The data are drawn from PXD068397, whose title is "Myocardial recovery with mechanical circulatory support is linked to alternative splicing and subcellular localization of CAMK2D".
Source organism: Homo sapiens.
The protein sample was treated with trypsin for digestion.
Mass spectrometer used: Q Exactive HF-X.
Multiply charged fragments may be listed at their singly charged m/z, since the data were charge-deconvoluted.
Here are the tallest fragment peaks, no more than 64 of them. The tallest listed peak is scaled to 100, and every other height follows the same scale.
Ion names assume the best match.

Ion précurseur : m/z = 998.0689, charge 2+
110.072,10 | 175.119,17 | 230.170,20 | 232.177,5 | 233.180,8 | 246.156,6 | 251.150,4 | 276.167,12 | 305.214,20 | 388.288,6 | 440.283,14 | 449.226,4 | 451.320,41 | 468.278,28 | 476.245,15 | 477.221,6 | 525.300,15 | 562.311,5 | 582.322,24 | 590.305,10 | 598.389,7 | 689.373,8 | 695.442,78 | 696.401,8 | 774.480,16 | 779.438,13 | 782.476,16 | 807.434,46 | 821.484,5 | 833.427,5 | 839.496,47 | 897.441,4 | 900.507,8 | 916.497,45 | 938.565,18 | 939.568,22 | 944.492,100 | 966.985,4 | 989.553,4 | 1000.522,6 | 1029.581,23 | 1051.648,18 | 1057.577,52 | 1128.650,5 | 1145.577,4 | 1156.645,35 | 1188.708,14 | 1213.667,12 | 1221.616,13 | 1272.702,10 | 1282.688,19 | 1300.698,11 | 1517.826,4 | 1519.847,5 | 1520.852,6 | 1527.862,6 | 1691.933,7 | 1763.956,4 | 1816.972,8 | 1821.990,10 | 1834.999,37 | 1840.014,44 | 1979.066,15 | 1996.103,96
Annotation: y1 +K[TMTpro] 451.320, y2 +F 598.389, y3 +P 695.442, y4 +S 782.476, y5 +G 839.496, y6 +V 938.565, y7 +I 1051.648, y8 +H 1188.708, y12 1527.862, b1 +[TMTpro]-Y 468.278, b2 +G 525.300, b3 +G 582.322, b5 +PQ 807.434, b6 +H 944.492, b7 +I 1057.577, b8 +V 1156.645, b9 +G 1213.667, b10 +S 1300.698, y5-H2O 821.484, b10-H2O 1282.688, a1 440.283, a5 779.438, a6 916.497, a7 1029.581, a8 1128.650, a10 1272.702, precursor-NH3++ 989.553, internal HI 251.150, immonium H 110.072, whole tag 305.214
Peptide: [TMTpro]-YGGPQHIVGSPFK[TMTpro] (0.99)
Modifications: a TMTpro tag on the N-terminus and a TMTpro tag on K13
Chemical formula: C81[13C]14H145N19[15N]4O23
Calculated monoisotopic mass: 1994.1235 Da
Precursor error: -0.1 ppm
Explained intensity: 62%
Bond coverage: 11 of 12
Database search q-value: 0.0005
Protein: Filamin-C (FLNC, Q14315)
Residues: 2577-2589
Protein's organism: Homo sapiens
Precursor neutral mass: 1994.123 Da
Residues whose order the peaks leave open: P4-Q5